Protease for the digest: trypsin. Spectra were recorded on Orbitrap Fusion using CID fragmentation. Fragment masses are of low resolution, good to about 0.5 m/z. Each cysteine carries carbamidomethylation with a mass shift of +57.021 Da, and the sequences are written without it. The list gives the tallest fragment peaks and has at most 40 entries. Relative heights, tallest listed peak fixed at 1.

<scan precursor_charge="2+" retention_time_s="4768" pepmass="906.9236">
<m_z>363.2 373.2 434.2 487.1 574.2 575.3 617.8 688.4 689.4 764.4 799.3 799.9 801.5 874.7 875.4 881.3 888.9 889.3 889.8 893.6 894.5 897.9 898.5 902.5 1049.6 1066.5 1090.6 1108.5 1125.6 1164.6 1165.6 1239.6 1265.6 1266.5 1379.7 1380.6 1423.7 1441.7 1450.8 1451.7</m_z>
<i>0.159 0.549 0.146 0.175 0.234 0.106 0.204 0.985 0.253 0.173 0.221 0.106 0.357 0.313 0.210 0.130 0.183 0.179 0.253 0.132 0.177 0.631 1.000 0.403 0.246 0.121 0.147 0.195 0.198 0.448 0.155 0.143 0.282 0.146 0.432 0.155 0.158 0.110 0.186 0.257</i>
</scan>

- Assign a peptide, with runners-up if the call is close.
  - NTFANTDFTINSNPTR, 99%

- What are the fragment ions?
  363.2 (b3) | 373.2 (y3) | 434.2 (b4) | 574.2 (y5) | 575.3 (y5 isotope) | 688.4 (y6) | 689.4 (y6 isotope) | 764.4 (b7) | 799.3 (y14++) | 801.5 (y7) | 897.9 (precursor-H2O++) | 902.5 (y8) | 1049.6 (y9) | 1108.5 (b10-NH3) | 1125.6 (b10) | 1164.6 (y10) | 1165.6 (y10 isotope) | 1239.6 (b11) | 1265.6 (y11) | 1266.5 (y11 isotope) | 1379.7 (y12) | 1380.6 (y12 isotope) | 1423.7 (b13-NH3) | 1450.8 (y13)

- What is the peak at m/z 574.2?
  Identity of m/z 574.2: y5 - the last 5 residues (SNPTR), charge 1+.

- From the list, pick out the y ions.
  y3, y5, y6, y7, y8, y9, y10, y11, y12, y13 and y14.

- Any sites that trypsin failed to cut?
  Zero missed sites.